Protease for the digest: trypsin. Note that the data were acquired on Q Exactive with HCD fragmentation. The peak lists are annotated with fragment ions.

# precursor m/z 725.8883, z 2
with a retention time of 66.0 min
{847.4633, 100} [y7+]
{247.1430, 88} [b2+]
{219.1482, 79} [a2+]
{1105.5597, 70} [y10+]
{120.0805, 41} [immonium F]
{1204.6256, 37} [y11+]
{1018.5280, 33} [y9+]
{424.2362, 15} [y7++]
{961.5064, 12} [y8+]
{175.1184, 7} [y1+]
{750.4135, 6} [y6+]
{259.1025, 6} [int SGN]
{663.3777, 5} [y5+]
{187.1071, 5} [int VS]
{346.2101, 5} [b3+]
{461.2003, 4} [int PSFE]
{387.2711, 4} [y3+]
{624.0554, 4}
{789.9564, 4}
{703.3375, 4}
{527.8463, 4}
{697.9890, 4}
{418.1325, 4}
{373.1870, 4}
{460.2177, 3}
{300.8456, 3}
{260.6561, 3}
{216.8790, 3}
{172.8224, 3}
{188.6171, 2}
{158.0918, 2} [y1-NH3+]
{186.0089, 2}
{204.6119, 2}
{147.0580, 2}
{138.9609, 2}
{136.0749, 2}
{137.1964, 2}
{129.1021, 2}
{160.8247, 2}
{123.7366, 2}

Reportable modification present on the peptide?
No.

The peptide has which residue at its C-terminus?
Arginine, symbol R.

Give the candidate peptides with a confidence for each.
VFVSGNPSFEVIR
Est. probability: 0.99

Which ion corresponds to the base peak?
The signal at m/z 847.4633 is annotated y7+: the last 7 residues (PSFEVIR), charge 1+.

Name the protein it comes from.
UDP-N-acetylglucosamine 2-epimerase (Non-hydrolyzing) (THSYN_28790, A0A2K8UG42), residues 163 to 175.